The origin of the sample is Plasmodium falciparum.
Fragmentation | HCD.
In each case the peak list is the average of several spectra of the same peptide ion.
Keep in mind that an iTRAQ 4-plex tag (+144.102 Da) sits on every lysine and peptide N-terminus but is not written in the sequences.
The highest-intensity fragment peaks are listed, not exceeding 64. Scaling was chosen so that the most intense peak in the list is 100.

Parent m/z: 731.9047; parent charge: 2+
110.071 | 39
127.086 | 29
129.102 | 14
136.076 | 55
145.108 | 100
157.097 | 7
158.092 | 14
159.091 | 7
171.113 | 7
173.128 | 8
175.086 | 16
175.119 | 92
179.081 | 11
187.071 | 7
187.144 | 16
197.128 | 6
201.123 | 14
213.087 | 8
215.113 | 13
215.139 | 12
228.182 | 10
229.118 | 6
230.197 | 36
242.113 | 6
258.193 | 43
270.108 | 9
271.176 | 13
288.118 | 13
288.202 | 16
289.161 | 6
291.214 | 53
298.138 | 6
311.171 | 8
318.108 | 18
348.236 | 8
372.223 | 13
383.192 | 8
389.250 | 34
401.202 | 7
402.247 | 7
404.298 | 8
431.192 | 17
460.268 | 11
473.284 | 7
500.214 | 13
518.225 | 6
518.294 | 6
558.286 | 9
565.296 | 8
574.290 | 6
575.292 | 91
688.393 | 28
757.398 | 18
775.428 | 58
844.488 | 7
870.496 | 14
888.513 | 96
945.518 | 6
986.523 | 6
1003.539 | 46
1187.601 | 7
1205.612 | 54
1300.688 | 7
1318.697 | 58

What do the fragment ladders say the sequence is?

The neutral mass of the precursor (m/z 731.9047, 2+) is 1461.795 Da.

The y-ion series, read from the C-terminus, with a start of 19.018 (water plus a proton):
y1 175.119: +156.101 = R
y2 288.202: +113.083 = L/I
y3 389.250: +101.048 = T
y4 518.294: +129.044 = E
y? 1003.539: +485.245 = residues left unassigned
y? 1205.612: +202.073 = a gap consistent with A + M, or C + V, or D + S
The whole peptide (MH+) lies 257.19 above the last y ion, matching L/I with the terminal +144.10

b ions: N-terminus first, starting mass one proton (1.007):
b1 258.193: +257.186 = L/I with the terminal +144.10
b? 460.268: +202.075 = a gap consistent with A + M, or C + V, or D + S
b? 575.292: +115.024 = D
b? 945.518: +370.226 = residues left unassigned

Together the steps give L[202.075]D[370.226]ETLR, with each open stretch written as its mass. Mass does not tell L from I, so L stands for either.

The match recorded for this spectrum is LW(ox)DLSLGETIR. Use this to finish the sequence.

202.075 Da is W(ox), whose residues add up to 202.074.
370.226 Da is LSLG, whose residues add up to 370.222.
Whole peptide: calculated 1461.795 Da, measured 1461.795.

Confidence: confident
Interpreted peaks:
* 145.11 = tag ion
* 158.09 = y1-NH3
* 159.09 = imm(W)
* 171.11 = int LG
* 173.13 = int LS-CO
* 175.12 = y1
* 187.07 = int GE
* 187.14 = int TI-CO
* 197.13 = int TI-H2O
* 201.12 = int LS
* 215.14 = int TI
* 229.12 = int DL
* 230.20 = a1
* 258.19 = b1
* 270.11 = int GET-H2O
* 271.18 = y2-NH3
* 288.12 = int GET
* 288.20 = y2
* 318.11 = int W(ox)D
* 372.22 = y3-NH3
* 389.25 = y3
* 401.20 = int LGET
* 431.19 = int W(ox)DL
* 460.27 = b2
* 518.23 = int W(ox)DLS
* 518.29 = y4
* 558.29 = y5-NH3
* 575.29 = b3
* 757.40 = b5-H2O
* 945.52 = b7
* 986.52 = y9-NH3
* 1003.54 = y9
* 1187.60 = y10-H2O
* 1205.61 = y10